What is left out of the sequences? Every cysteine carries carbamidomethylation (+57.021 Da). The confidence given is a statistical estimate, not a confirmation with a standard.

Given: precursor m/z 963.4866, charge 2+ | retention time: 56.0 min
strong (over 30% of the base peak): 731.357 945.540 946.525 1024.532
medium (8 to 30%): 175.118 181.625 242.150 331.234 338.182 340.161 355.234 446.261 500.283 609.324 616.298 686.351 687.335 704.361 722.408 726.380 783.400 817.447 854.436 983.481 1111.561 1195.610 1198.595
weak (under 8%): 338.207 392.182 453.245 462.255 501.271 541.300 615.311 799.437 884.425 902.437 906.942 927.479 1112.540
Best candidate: IPNQFQSSPPVPGDESVK (prob. 0.90)
Modifications: none
Chemical formula: C85H132N22O29
Monoisotopic mass: 1924.9531 Da
Bond coverage: 8 of 17
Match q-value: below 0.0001
Taxon: Cricetulus griseus
Observed mass: 1924.959 Da
Peak labels: 340.161: internal PNQ | 453.245: b4 | 462.255: y4 | 616.298: y6-H2O | 731.357: y7 | 884.425: b8-H2O | 902.437: b8 | 906.942: y17^2 | 927.479: y9 | 1024.532: y10 | 1111.561: y11 | 1195.610: b11 | 1198.595: y12

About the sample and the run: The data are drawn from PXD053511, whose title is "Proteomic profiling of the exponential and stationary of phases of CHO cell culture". Source organism: Cricetulus griseus. Sample details: strain: CHO-K1GS (non-antibody producing); material: cell pellet; medium: CD FortiCHO with 4 mM L-glutamine; treatment: cycloheximide before harvest; dose: 100 µg/ml for 5 min; time: 96 h (exponential phase). Digestion: trypsin. Measured on Orbitrap Eclipse (HCD).